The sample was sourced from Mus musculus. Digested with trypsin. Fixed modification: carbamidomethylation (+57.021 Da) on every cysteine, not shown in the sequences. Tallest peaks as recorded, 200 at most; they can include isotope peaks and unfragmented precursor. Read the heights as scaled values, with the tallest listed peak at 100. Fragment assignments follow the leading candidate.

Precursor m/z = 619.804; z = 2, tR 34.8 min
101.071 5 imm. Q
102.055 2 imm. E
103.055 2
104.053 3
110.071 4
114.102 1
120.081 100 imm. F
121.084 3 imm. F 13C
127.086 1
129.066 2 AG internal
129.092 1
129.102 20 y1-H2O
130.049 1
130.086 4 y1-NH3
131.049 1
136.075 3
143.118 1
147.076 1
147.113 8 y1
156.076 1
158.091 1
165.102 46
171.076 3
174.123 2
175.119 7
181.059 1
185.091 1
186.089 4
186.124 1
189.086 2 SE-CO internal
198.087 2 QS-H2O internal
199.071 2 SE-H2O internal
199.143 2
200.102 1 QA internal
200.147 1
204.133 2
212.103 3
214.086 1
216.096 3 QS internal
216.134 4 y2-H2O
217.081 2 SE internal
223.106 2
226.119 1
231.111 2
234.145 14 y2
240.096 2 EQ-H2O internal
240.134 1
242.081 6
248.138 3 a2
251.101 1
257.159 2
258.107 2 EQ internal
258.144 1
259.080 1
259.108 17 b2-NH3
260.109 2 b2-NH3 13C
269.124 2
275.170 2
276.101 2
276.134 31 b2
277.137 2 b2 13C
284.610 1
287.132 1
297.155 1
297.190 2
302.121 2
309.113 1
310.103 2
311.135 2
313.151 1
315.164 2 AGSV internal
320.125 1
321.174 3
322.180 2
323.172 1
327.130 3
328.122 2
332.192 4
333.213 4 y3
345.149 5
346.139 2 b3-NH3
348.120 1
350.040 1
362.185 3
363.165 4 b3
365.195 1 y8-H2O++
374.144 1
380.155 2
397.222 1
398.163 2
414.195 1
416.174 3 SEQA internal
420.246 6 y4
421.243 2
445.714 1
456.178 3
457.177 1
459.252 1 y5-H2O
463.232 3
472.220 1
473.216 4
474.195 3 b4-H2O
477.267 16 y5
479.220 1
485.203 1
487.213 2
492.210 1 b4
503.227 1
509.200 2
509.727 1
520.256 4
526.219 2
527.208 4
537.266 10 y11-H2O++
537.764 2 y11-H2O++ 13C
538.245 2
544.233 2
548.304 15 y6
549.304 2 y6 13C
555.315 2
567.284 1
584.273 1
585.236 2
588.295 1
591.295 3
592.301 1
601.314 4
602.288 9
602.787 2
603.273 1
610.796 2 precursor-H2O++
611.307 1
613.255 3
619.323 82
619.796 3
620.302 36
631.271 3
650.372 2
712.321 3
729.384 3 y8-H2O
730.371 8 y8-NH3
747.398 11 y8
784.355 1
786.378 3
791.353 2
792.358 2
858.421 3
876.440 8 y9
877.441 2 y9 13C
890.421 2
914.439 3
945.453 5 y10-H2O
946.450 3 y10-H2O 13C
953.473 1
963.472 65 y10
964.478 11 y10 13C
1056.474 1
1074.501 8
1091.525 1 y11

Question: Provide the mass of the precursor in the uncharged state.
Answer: 1237.593 Da, obtained as 2 × (m/z − 1.00728).

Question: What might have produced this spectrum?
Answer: FQSEQAAGSVSK
Reliability: almost certain

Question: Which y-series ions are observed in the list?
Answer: y1, y2, y3, y4, y5, y6, y8, y9, y10 and y11.

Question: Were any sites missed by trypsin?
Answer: The peptide contains none.

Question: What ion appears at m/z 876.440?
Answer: What appears at m/z 876.440 is y9, namely the last 9 residues (EQAAGSVSK), charge 1+.

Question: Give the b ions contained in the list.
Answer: b2, b3 and b4.